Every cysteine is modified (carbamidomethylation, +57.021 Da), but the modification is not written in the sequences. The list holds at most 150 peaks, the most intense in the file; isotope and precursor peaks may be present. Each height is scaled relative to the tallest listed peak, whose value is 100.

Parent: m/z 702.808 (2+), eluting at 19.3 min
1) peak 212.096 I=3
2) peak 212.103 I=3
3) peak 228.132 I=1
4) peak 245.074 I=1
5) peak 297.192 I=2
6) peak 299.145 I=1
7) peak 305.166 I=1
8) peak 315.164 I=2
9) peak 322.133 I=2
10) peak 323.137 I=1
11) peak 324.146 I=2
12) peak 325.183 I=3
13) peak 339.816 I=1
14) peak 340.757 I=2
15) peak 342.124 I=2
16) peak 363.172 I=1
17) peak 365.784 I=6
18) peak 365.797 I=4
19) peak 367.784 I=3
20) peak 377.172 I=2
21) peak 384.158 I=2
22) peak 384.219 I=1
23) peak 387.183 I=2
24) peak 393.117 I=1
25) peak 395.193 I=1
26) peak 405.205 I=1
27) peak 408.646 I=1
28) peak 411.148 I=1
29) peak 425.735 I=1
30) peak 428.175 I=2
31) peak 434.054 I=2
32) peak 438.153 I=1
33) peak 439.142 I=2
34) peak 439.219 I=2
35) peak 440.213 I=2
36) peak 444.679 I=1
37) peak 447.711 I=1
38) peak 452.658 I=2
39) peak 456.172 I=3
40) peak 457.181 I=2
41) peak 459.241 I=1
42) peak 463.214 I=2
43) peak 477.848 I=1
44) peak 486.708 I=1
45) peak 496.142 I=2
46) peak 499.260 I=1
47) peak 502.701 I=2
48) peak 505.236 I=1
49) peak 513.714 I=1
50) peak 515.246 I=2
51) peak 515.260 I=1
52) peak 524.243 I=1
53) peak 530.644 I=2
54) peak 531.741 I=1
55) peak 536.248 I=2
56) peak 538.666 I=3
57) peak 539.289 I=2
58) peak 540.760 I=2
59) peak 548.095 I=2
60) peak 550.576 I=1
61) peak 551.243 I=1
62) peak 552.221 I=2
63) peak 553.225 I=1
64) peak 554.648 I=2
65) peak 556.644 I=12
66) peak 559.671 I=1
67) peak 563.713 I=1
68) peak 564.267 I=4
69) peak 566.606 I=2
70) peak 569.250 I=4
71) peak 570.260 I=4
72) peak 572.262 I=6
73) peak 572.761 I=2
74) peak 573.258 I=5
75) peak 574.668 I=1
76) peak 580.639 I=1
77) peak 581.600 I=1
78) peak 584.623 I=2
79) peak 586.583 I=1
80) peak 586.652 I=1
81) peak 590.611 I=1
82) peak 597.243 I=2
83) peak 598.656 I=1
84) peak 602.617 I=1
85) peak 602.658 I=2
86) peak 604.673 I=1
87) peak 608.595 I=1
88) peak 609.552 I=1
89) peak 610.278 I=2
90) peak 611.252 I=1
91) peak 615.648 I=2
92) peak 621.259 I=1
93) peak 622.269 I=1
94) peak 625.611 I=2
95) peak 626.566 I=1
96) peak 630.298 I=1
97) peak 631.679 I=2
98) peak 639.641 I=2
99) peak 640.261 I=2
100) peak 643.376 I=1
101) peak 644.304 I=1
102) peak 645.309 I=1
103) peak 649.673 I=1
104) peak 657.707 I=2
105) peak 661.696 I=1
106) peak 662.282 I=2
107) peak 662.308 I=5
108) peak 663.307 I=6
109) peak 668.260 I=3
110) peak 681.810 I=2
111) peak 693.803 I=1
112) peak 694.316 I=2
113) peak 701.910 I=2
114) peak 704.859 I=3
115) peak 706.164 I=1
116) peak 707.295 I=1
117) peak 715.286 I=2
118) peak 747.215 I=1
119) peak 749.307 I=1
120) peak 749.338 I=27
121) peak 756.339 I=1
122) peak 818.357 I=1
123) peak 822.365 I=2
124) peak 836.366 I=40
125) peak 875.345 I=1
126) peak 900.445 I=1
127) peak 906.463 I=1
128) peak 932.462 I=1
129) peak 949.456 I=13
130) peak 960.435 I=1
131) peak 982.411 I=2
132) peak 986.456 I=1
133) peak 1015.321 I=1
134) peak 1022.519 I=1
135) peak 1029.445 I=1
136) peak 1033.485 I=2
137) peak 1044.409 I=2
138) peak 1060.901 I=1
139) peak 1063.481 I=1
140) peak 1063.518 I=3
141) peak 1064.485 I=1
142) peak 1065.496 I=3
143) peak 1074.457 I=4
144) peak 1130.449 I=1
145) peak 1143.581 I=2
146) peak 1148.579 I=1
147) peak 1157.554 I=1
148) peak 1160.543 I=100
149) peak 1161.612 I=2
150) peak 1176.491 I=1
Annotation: 405.205 y3; 662.308 y5; 749.338 y6; 836.366 y7; 949.456 y8; 1063.518 y9; 1160.543 y10; 645.309 y11^2+; 245.074 b2; 342.124 b3; 456.172 b4; 569.250 b5; 515.260 y4-H2O; 644.304 y5-H2O; 818.357 y7-H2O; 572.262 y10-NH3^2+; 438.153 b4-H2O; 439.142 b4-NH3; 551.243 b5-H2O; 552.221 b5-NH3; 982.411 b9-H2O; 428.175 a4; 693.803 parent-H2O^2+; 212.103 internal PN; 228.132 internal NL; 315.164 internal NLS; 325.183 internal PNL; 553.225 b5-NH3 isotope; 572.761 y10-NH3^2+ isotope
Possible identities:
#1 DEPNLSSEQTER 99%
Mods: none | Calculated mass: 1403.6165 Da | Share of listed intensity explained: 51% | Backbone bonds with an ion: 8 of 11 | Measured neutral mass: 1403.601 Da | Order taken from the database: E8-Q9, T10-R12

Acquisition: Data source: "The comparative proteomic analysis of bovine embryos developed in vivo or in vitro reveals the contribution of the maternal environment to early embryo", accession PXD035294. The sample was sourced from Bos taurus. The study compares the proteome of bovine embryos developed in vivo (recovered from superovulated, inseminated donors) with embryos produced in vitro, to assess the maternal contribution to early development. Pools of 4 grade-1 embryos at five stages (4-6 cell, 8-12 cell, morula, compact morula, blastocyst) were analysed by label-free quantitative nanoLC-MS/MS, with 3-4 pools per origin and stage. Proteolysis was carried out with trypsin. Analysis was carried out on timsTOF.